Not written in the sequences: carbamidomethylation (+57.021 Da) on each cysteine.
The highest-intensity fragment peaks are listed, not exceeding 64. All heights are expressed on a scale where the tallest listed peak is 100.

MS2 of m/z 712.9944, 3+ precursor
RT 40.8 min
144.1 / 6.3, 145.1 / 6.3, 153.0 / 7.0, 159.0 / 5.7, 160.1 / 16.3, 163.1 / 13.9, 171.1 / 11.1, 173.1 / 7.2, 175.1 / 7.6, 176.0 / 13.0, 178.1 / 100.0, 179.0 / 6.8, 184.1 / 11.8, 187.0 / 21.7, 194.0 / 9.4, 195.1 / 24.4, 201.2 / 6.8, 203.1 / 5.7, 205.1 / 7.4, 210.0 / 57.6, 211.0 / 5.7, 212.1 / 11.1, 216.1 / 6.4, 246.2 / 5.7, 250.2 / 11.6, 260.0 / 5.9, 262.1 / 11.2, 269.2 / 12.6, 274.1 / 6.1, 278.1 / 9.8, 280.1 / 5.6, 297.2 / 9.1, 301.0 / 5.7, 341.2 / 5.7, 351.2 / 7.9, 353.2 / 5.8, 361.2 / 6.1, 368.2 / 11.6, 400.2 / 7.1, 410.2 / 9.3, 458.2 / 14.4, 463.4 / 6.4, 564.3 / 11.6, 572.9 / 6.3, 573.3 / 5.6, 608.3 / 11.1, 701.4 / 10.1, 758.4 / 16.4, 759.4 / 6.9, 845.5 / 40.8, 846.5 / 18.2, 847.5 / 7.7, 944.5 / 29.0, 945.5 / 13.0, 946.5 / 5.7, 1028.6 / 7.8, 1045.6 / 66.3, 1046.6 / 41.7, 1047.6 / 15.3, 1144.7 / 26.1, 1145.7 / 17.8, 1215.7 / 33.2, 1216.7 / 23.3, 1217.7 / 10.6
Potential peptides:
1. GSGENYGGTVAVTVSGHTCQR (prob. 99%)
Mods: only the fixed ones | Precursor error: -1.9 ppm | Intensity explained: 43% | Cleavages seen: 11 of 20 | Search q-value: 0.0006 | Measured neutral mass: 2135.961 Da
Explained peaks:
| m/z | ion |
|---|---|
| 1045.6 | y9+ |
| 1046.6 | y9+ M+1 |
| 845.5 | y7+ |
| 1215.7 | y11+ |
| 944.5 | y8+ |
| 1144.7 | y10+ |
| 1216.7 | y11+ M+1 |
| 846.5 | y7+ M+1 |
| 1145.7 | y10+ M+1 |
| 758.4 | y6+ |
| 945.5 | y8+ M+1 |
| 184.1 | b3-H2O+ |
| 564.3 | y4+ |
| 608.3 | b6+ |
| 701.4 | y5+ |
| 351.2 | y5++ |
| 1028.6 | y9-NH3+ |
| 175.1 | y1+ |
| 759.4 | y6+ M+1 |
| 463.4 | y3+ |
| 572.9 | y10++ |

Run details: The proteins were cleaved with trypsin. For these spectra the fragmentation method was HCD. Fragment masses are of low resolution, good to about 0.5 m/z.